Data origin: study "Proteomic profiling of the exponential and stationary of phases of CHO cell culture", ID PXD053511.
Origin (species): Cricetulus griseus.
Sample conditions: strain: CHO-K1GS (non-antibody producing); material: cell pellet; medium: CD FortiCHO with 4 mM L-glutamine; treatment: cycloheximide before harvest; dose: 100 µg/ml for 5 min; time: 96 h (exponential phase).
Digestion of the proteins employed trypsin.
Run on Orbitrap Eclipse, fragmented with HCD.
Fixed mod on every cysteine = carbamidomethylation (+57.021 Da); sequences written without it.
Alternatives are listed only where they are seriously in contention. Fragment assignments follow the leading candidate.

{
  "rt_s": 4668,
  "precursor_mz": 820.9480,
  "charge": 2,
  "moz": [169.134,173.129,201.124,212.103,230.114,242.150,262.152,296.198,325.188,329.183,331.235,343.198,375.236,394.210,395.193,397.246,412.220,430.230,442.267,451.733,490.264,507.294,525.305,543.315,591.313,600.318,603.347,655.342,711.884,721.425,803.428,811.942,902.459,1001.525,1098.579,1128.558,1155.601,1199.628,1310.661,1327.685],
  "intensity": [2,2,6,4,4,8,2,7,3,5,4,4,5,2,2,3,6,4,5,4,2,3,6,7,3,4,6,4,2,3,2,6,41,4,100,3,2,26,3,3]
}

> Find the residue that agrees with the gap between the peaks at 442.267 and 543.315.
Difference 101.048, in line with threonine (T) (residue mass 101.048).

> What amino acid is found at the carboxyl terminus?
It is arginine (R).

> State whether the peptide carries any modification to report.
None to report.

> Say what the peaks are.
262.152	y2
375.236	y3
490.264	y4
603.347	y5
902.459	y8
451.733	y8++
1001.525	y9
1098.579	y10
1199.628	y11
600.318	y11++
1327.685	y12
201.124	b2
442.267	b4
543.315	b5
591.313	y11-H2O++
1310.661	y12-NH3
655.342	y12-H2O++
711.884	y13-H2O++
296.198	b3-H2O
525.305	b5-H2O
721.425	b7-H2O
173.129	a2
811.942	parent-H2O++
212.103	internal-QT-H2O
230.114	internal-QT
242.150	internal-LQ
325.188	internal-LQT-H2O
329.183	internal-SLQ
343.198	internal-LQT
430.230	internal-SLQT

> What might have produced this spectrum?
LSLQTPVPSDIDISR
Confidence: 99%
Also possible: none close